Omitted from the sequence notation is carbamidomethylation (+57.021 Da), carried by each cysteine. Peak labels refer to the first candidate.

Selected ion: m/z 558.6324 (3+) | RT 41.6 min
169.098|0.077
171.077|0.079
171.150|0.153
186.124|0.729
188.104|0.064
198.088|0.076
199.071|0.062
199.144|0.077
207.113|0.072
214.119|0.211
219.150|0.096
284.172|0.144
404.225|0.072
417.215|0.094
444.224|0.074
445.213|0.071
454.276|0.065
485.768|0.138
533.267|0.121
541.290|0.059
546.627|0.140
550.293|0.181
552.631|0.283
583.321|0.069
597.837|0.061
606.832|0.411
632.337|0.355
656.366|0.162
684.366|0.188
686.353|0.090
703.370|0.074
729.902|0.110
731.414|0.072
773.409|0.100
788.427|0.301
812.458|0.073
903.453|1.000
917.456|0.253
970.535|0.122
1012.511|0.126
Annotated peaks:
188.104,a2
198.088,b2-H2O
199.071,b2-NH3
284.172,y2
444.224,b4-H2O
445.213,b4-NH3
454.276,y4
485.768,y9^2
541.290,y10-H2O^2
550.293,y10^2
552.631,parent-H2O^3
583.321,y5
606.832,y11^2
656.366,y12^2
684.366,y6
686.353,b6-H2O
729.902,y13^2
773.409,y14^2
812.458,y7
970.535,y9
Proposed peptide: QSFVIESAKTEAVHK [99%]
Modifications: none | Chemical formula: C74H120N20O24 | Calculated monoisotopic mass: 1672.8784 Da | Precursor error: -1.8 ppm | Matched intensity: 38% | Protein: Vitellogenin (RvY_01318-1, A0A1D1UN12) | Taxon: Ramazzottius varieornatus | Neutral mass: 1672.875 Da

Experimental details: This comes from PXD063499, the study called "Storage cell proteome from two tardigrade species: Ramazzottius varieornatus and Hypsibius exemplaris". Species listed for the study: Ramazzottius varieornatus and Hypsibius exemplaris. Sample conditions: material: storage cells; treatment: starved 48 h. For digestion, trypsin was used. Recorded with HCD fragmentation (instrument: Orbitrap Exploris 480).